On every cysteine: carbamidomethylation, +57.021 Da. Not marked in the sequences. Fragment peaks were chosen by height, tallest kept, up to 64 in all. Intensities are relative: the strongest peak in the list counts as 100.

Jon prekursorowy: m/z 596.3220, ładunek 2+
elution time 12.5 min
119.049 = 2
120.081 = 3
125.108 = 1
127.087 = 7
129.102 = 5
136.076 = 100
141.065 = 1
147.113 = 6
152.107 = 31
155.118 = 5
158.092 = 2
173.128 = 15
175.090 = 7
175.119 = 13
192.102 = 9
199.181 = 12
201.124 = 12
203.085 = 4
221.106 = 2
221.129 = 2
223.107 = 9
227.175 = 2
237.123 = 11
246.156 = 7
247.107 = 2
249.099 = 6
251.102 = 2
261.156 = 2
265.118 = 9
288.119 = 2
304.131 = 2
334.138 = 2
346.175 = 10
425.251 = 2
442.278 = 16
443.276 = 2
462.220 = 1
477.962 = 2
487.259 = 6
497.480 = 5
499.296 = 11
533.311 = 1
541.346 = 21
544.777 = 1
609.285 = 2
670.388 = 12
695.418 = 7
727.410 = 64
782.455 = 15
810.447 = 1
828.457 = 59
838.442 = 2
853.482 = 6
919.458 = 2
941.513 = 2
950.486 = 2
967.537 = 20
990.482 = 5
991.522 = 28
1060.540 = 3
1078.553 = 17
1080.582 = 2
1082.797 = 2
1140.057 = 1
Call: LSYTGEVK(cr)AR (0.90)
PTMs: crotonylation on K8; Formula: C53H86N14O17; Calculated mass: 1190.6295 Da; Organism: Escherichia coli; Order taken from the database: none
Fragment annotation: y_1 = 175.12, y_2 = 246.16, y_3 = 442.28, y_4 = 541.35, y_5 = 670.39, y_6 = 727.41, y_7 = 828.46, y_8 = 991.52, y_9 = 1078.55, b_2 = 201.12, y_1-17 = 158.09, y_3-17 = 425.25, y_7-18 = 810.45, y_8-18^2+ = 487.26, y_9-18 = 1060.54, b_3-18 = 346.18, a_2 = 173.13, int SY-28 = 223.11, int YT-28 = 237.12, int YT-18 = 247.11, int SY = 251.10, int YT = 265.12, int TGE = 288.12, Imm-Y = 136.08

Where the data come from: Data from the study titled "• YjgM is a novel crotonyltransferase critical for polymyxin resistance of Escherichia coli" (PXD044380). Derived from Escherichia coli. Sample details: material: whole-cell protein; genotype: wild type; extract: crotonyl-lysine peptide enrichment. For digestion, trypsin was used. The instrument in this experiment was Q Exactive; ions were fragmented by HCD.